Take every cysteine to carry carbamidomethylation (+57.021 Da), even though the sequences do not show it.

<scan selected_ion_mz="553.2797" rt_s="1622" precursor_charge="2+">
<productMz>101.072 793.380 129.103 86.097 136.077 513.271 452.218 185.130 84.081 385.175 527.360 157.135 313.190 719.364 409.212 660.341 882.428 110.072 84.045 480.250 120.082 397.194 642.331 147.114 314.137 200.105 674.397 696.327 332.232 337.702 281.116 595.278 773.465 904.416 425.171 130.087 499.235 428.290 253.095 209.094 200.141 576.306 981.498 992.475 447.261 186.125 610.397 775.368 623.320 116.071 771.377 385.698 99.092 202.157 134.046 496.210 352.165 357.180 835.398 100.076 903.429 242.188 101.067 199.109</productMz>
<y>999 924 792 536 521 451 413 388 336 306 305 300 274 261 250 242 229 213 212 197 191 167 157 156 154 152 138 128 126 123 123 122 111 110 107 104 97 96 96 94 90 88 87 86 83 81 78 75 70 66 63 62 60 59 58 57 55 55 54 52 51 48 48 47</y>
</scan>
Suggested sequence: IAQPTDAKFD (99%)
PTMs: none; Elemental formula: C49H76N12O17; Calculated mass: 1104.5451 Da; Error: -0.3 ppm; Cleavages seen: 9 of 9; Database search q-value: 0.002; Neutral mass: 1104.545 Da; Cleavage: one end was not made by the enzyme; Residues the ladder does not order: none
Interpreted peaks:
* 84.045 = Q-NH3 immonium
* 84.081 = K-NH3 immonium
* 86.097 = L/I immonium
* 101.072 = Q immonium
* 120.082 = F immonium
* 134.046 = y1
* 157.135 = a2
* 185.130 = b2
* 281.116 = y2
* 313.190 = b3
* 314.137 = int PTD
* 385.175 = int PTDA
* 397.194 = y7^2
* 409.212 = y3
* 452.218 = y8-H2O^2
* 480.250 = y4
* 513.271 = int PTDAK
* 595.278 = y5
* 660.341 = int PTDAKF
* 696.327 = y6
* 775.368 = y7-H2O
* 793.380 = y7
* 903.429 = y8-H2O
* 904.416 = y8-NH3
* 992.475 = y9

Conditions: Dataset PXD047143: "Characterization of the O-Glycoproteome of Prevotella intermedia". The sample is from Prevotella intermedia ATCC 25611 = DSM 20706. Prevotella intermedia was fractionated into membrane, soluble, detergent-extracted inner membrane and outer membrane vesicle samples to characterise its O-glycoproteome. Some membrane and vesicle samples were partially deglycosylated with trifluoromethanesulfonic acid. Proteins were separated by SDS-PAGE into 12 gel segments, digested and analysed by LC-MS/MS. The digestion used trypsin. Which instrument? Orbitrap Fusion Lumos.